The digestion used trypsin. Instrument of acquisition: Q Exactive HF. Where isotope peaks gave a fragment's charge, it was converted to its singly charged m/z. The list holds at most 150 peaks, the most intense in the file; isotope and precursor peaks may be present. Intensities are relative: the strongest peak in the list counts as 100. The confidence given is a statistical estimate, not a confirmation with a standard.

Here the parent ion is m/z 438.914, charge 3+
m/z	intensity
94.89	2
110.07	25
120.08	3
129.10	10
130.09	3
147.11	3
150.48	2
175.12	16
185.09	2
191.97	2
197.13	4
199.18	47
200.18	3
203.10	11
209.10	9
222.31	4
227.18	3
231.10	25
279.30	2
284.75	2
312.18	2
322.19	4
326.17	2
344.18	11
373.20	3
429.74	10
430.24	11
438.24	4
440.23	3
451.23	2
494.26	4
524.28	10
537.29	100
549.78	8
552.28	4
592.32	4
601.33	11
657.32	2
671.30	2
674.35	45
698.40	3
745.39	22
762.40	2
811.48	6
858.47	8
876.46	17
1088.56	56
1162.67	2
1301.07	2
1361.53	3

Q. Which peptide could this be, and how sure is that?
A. LLTELAHPQHR, very high

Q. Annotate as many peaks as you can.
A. 110.07 is immonium H, 175.12 is y1, 199.18 is a2, 200.18 is a2 iso1, 203.10 is internal-TE-CO, 209.10 is internal-AH, 227.18 is b2, 231.10 is internal-TE, 312.18 is y2, 322.19 is internal-LAH, 326.17 is internal-LTE-H2O, 344.18 is internal-LTE, 373.20 is y6^2, 429.74 is y7^2, 430.24 is y7^2 iso1, 451.23 is internal-ELAH, 494.26 is y8^2, 537.29 is y4, 592.32 is y10-H2O^2, 601.33 is y10^2, 657.32 is y5-NH3, 674.35 is y5, 745.39 is y6, 858.47 is y7, 1088.56 is y9